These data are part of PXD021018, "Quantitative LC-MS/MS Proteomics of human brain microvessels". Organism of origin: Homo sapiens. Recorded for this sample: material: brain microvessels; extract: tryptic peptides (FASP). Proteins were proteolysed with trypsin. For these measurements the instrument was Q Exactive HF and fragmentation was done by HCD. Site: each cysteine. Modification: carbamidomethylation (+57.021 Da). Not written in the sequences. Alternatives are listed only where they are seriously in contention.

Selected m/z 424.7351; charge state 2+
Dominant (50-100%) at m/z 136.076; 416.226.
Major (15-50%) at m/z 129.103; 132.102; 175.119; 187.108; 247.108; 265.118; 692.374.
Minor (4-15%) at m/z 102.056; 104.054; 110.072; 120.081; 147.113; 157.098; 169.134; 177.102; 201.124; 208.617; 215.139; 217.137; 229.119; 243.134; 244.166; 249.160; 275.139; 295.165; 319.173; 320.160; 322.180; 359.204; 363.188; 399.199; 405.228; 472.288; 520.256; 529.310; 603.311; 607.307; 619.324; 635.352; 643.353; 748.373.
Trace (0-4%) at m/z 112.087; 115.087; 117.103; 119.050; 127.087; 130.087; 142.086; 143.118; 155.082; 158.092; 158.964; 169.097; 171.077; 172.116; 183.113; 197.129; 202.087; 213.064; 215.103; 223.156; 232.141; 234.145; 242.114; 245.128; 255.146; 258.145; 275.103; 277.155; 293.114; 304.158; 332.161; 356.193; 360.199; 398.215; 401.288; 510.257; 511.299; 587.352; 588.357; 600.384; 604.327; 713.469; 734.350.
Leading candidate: GVYLPGSR
Assignment confidence: near certain
Could also be: -
Modified residues: none | Chemical formula: C38H61N11O11 | Monoisotopic mass: 847.4552 Da | Explained intensity: 50% | Source protein: Plectin (PLEC, Q15149) | Protein's organism: Homo sapiens | Precursor neutral mass: 847.456 Da | Specificity: one end was not made by the enzyme | Residues the ladder does not order: G1-V2, G6-S7
What each peak is: R-17 immonium at 112.087; PG-28 internal at 127.087; a_2 at 129.103; Y immonium at 136.076; PG internal at 155.082; b_2 at 157.098; y_1-17 at 158.092; y_1 at 175.119; y_4^2 at 208.617; PGS internal at 242.114; y_2-17 at 245.128; YL-28 internal at 249.160; YL internal at 277.155; y_3 at 319.173; b_3 at 320.160; y_4-18 at 398.215; y_4-17 at 399.199; y_4 at 416.226; y_5-18 at 511.299; y_5 at 529.310; y_6 at 692.374